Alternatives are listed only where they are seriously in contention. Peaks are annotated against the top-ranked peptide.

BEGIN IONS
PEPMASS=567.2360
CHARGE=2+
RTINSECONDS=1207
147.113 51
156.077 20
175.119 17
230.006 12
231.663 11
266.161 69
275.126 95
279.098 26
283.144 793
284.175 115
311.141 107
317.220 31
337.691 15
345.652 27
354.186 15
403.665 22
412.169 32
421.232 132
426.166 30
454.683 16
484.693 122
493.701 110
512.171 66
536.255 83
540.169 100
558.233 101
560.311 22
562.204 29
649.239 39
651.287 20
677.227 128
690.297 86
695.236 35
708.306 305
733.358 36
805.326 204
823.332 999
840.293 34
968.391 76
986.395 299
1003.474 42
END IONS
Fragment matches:
147.113,y(1)+
284.175,y(2)+
421.232,y(3)+
536.255,y(4)+
651.287,y(5)+
708.306,y(6)+
823.332,y(7)+
412.169,y(7)++
986.395,y(8)+
493.701,y(8)++
311.141,b(2)+
426.166,b(3)+
266.161,y(2)-H2O+
690.297,y(6)-H2O+
345.652,y(6)-H2O++
805.326,y(7)-H2O+
968.391,y(8)-H2O+
484.693,y(8)-H2O++
695.236,b(6)-H2O+
283.144,a(2)+
558.233,p-H2O++
275.126,int(HH)
279.098,int(YD)
Top hit: FYDGDDHHK [0.99]
Mods: none; Formula: C50H64N14O17; Matched intensity: 86%; Precursor neutral mass: 1132.457 Da; Residues whose order the peaks leave open: none

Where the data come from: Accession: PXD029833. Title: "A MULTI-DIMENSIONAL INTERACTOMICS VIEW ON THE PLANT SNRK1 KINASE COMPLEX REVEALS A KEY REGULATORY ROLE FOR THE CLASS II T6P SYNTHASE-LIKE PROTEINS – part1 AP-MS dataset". The sample under study is from Arabidopsis thaliana. Digestion of the proteins employed trypsin.